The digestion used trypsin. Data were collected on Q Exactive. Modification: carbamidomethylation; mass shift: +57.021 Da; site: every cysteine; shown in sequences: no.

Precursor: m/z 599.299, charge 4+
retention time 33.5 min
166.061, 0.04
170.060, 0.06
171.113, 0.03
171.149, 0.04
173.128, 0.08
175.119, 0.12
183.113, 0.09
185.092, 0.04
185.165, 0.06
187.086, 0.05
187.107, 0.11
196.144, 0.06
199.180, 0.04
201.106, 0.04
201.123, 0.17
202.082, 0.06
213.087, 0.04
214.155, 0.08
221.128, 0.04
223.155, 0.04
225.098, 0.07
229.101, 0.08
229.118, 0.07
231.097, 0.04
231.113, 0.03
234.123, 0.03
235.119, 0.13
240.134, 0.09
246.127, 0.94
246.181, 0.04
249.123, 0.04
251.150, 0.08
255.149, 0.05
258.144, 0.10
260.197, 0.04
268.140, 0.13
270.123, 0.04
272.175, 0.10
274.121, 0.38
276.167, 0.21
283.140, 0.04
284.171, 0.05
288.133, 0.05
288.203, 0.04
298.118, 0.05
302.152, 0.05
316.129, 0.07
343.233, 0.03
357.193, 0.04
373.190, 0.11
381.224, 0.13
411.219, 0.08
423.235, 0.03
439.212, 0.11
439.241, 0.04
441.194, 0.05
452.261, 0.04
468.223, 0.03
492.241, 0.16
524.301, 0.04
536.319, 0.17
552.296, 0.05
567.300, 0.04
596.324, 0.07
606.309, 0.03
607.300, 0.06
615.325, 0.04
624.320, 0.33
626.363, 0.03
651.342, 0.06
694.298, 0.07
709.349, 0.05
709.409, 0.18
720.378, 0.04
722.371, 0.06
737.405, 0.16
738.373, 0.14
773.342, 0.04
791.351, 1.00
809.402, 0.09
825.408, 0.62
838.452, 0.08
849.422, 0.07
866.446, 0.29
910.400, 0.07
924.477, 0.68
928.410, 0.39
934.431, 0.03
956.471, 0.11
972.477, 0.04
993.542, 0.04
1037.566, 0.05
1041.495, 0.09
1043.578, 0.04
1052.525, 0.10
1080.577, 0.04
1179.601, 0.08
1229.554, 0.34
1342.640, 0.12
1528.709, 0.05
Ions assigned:
175.12,y1
276.17,y2
492.24,y4
694.30,y6
791.35,y7
928.41,y8
1041.50,y9
1229.55,y11
1342.64,y12
1528.71,y13
439.24,b4
567.30,b5
624.32,b6
737.41,b7
866.45,b8
1052.53,b9
773.34,y7-18
910.40,y8-18
268.14,b2-17
606.31,b6-18
607.30,b6-17
720.38,b7-17
849.42,b8-17
596.32,a6
709.41,a7
838.45,a8
283.14,int. PGQ
302.15,int. IGM
357.19,int. WIG
439.21,int. GMIH
Shortlist:
1) QRPGQGLEWIGMIHPSDSETR, 99%
Modified residues: none
Formula: C102H160N32O33S
Calculated monoisotopic mass: 2393.1546 Da
Explained intensity: 40%
Residues the ladder does not order: Q1-G4, G11-M12, S16-D17, S18-E19